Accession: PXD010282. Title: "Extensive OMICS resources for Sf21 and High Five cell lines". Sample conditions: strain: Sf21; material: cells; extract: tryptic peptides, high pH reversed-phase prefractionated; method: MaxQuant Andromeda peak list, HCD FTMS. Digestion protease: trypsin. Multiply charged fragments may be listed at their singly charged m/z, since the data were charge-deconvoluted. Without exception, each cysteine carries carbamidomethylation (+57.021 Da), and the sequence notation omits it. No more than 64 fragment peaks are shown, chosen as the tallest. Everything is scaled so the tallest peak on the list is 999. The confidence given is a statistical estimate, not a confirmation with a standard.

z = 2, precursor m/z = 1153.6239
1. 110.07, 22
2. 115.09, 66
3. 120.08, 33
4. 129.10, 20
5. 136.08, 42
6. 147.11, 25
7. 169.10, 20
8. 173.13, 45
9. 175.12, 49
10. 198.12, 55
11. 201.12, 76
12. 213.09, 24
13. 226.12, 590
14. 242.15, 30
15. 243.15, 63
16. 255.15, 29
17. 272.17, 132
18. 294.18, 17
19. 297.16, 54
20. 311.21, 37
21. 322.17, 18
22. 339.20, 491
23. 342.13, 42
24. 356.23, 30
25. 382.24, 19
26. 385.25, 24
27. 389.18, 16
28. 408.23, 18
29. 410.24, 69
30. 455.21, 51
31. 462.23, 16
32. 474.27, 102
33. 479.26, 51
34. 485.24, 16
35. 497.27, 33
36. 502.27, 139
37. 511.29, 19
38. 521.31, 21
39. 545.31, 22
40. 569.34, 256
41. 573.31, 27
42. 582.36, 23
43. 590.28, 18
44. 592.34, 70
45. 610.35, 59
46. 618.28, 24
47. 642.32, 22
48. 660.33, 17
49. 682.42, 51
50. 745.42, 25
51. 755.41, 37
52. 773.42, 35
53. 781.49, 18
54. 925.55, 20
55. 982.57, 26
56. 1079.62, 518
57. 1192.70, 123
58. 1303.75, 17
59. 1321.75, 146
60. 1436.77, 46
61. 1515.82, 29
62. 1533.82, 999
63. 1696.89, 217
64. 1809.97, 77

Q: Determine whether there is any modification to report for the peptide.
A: No.

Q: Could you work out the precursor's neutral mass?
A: The calculation (m/z − 1.00728) × 2 returns 2305.233 Da.

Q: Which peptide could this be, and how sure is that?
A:
* SLAPQLYPDELPGGSVLPSIPR [high, 99%]

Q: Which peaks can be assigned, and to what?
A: y15 at 1533.82; internal PQ at 226.12; y11 at 1079.62; internal PQL at 339.20; y5 at 569.34; y16 at 1696.89; y13 at 1321.75; internal PQLY at 502.27; y2 at 272.17; y12 at 1192.70; y17 at 1809.97; b2 at 201.12; b6-H2O at 592.34; internal LAPQ at 410.24; b6 at 610.35; internal PQ-CO at 198.12; internal APQ at 297.16; b5-H2O at 479.26; y6 at 682.42; internal PDEL at 455.21; y1 at 175.12; y14 at 1436.77; a2 at 173.13; internal PDE at 342.13; Imm-Y at 136.08; b7-H2O at 755.41; b7 at 773.42; b5 at 497.27; internal QL at 242.15; y2-NH3 at 255.15; y15-H2O at 1515.82; y10 at 982.57; a7 at 745.42; internal PD at 213.09; y3 at 385.25; a6 at 582.36; y9 at 925.55; internal AP at 169.10; internal PGGSVL at 511.29; y7 at 781.49

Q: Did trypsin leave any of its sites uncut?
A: None.

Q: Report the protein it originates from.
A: Teneurin-a isoform X1 (LOC118263928, A0A9R0E9L7, Spodoptera frugiperda), residues 2580 to 2601 (shared; other genes: 1).

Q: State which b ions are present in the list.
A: b2, b5, b6 and b7.

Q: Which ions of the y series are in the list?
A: y1, y2, y3, y5, y6, y7, y9, y10, y11, y12, y13, y14, y15, y16 and y17.